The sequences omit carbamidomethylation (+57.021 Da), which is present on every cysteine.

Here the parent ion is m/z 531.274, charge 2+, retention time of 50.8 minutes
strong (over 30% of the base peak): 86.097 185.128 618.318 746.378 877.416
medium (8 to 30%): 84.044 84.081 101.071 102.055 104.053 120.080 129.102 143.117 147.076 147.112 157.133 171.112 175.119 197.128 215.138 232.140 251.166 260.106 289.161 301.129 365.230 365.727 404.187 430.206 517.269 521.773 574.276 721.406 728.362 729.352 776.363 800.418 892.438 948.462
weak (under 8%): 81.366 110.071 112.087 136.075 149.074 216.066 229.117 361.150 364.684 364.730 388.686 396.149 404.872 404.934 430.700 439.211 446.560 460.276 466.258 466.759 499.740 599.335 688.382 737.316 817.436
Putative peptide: IAMQTLDGGR
Estimated probability: 99%
Other possibilities: none in contention
Modifications: none | Elemental formula: C43H76N14O15S | Theoretical neutral mass: 1060.5335 Da | Explained intensity: 58% | From protein: Short-chain specific acyl-CoA dehydrogenase, mitochondrial (ACADS, Q5ZL56) | Position in protein: 267-276 | Observed mass: 1060.533 Da | Order taken from the database: none
Peak labels: y1 = 175.119 | y2 = 232.140 | y3 = 289.161 | y4 = 404.187 | y5 = 517.269 | y6 = 618.318 | y7 = 746.378 | y8 = 877.416 | y8++ = 439.211 | y9 = 948.462 | b2 = 185.128 | y7-H2O = 728.362 | y7-NH3 = 729.352 | y7-H2O++ = 364.684 | y8-H2O++ = 430.206 | y8-NH3++ = 430.700 | a2 = 157.133 | int(TL-H2O) = 197.128 | int(TL) = 215.138 | int(LD) = 229.117 | int(MQ) = 260.106 | int(MQT) = 361.150 | imm Q-NH3 = 84.044 | imm L/I = 86.097 | imm Q = 101.071 | imm M = 104.053 | imm R-NH3 = 112.087

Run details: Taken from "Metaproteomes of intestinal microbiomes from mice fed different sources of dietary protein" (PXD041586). Experimental condition: strain: C57BL/6J; material: feces; treatment: 20% casein protein diet. Proteolysis was carried out with trypsin. The instrument in this experiment was Q Exactive HF; ions were fragmented by HCD.